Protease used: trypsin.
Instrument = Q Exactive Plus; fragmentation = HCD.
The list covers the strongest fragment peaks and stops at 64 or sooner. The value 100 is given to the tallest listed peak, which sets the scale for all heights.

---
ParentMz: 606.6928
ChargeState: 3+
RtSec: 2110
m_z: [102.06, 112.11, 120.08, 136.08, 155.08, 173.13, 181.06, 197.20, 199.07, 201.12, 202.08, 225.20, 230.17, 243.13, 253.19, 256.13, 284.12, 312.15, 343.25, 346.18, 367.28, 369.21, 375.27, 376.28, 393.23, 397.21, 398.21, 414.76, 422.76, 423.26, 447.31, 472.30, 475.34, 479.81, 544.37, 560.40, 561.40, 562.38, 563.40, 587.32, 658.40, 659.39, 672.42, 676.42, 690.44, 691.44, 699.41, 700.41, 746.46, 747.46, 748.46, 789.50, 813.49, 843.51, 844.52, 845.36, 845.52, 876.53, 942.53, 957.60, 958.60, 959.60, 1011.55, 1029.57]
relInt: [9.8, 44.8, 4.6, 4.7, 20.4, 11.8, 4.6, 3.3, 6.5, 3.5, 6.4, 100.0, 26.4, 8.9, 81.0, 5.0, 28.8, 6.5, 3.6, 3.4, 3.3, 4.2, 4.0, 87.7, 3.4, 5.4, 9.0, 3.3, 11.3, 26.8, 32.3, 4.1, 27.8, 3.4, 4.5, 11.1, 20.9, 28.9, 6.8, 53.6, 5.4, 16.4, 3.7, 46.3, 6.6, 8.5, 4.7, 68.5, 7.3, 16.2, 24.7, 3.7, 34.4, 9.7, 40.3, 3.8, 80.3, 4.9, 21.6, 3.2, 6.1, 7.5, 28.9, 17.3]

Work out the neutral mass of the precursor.
Take the m/z, subtract 1.00728, multiply what remains by 3, and you get 1817.057 Da.

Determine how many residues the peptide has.
12 residues.

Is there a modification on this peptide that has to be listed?
Yes, specifically a TMT 6/10/11-plex tag on the N-terminus and a TMT 6/10/11-plex tag on K12.

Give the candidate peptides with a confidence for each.
[TMT6plex]-LEDILESINSVK[TMT6plex], probability 99%

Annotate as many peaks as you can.
m/z 102.06: imm E
m/z 230.17: cleaved tag
m/z 343.25: b1
m/z 376.28: y1
m/z 472.30: b2
m/z 475.34: y2
m/z 544.37: y3-H2O
m/z 562.38: y3
m/z 587.32: b3
m/z 658.40: y4-H2O
m/z 659.39: y4-NH3
m/z 676.42: y4
m/z 700.41: b4
m/z 789.50: y5
m/z 813.49: b5
m/z 876.53: y6
m/z 942.53: b6
m/z 1011.55: b7-H2O
m/z 1029.57: b7

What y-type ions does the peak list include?
y1, y2, y3, y4, y5 and y6.

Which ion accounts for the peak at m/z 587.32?
m/z 587.32 is identified as b3, representing the first 3 residues (LED), charge 1+.

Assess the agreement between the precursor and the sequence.
By calculation the m/z is 606.6923, which means an error of +0.8 ppm.

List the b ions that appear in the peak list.
b1, b2, b3, b4, b5, b6 and b7.